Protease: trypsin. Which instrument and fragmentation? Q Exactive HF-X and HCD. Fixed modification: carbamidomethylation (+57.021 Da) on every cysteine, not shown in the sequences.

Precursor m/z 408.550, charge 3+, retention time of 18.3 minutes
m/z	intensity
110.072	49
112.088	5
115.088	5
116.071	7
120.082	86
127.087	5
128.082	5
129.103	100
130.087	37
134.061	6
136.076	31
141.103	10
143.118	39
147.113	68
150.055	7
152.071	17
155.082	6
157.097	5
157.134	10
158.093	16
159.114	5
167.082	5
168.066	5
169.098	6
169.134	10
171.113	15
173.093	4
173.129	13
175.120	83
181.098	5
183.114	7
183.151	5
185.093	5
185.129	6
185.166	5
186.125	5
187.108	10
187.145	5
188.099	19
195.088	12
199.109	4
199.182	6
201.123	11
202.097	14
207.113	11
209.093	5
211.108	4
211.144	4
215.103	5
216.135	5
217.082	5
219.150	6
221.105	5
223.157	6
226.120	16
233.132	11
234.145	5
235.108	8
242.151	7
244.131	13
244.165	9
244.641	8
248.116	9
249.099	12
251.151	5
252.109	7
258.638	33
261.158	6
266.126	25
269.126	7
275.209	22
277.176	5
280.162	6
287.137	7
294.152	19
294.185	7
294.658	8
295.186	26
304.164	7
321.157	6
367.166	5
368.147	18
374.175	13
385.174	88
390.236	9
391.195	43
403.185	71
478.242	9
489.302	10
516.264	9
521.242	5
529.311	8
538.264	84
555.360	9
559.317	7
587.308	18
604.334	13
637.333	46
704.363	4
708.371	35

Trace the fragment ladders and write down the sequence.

For precursor m/z 408.550 and charge 3+: neutral mass 1222.628 Da.

y ladder (C-terminus first), start = water + proton (19.018):
y1 175.120: +156.102 = R
y2 304.164: +129.044 = E
y3 391.195: +87.031 = S
y4 538.264: +147.069 = F
y5 637.333: +99.069 = V
y6 708.371: +71.038 = A
Subtracting the last y ion from MH+: 515.26 = a stretch of undetermined residues

With a proton (1.007) as the starting point, the b ladder from the N-terminus reads:
b2 266.126: +265.119 = perhaps H + Q (order unknown)
b3 403.185: +137.059 = H
b5 587.308: +184.123 = perhaps A + L/I (order unknown)

Between the cleavages of b 403.185 and y 708.371, by the precursor mass: 113.09 = L/I

These steps get as far as [gap 265.119]HLAVFSER, leaving the gaps open. Mass does not tell L from I, so L stands for either.

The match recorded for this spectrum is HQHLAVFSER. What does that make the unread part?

265.119: HQ, 265.117 by calculation
The peptide's calculated mass is 1222.621 Da.

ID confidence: near certain
Matched peaks:
  110.072 Imm-H
  112.088 Imm-R-NH3
  120.082 Imm-F
  143.118 internal-AV-CO
  157.134 internal-LA-CO
  158.093 y1-NH3
  171.113 internal-AV
  175.120 y1
  185.129 internal-LA
  202.097 b3 2+
  207.113 internal-FS-CO
  217.082 internal-SE
  223.157 internal-HL-CO
  235.108 internal-FS
  248.116 b2-H2O
  249.099 b2-NH3
  251.151 internal-HL
  258.638 b4 2+
  266.126 b2
  287.137 y2-NH3
  304.164 y2
  385.174 b3-H2O
  391.195 y3
  403.185 b3
  521.242 y4-NH3
  538.264 y4
  587.308 b5
  637.333 y5
  708.371 y6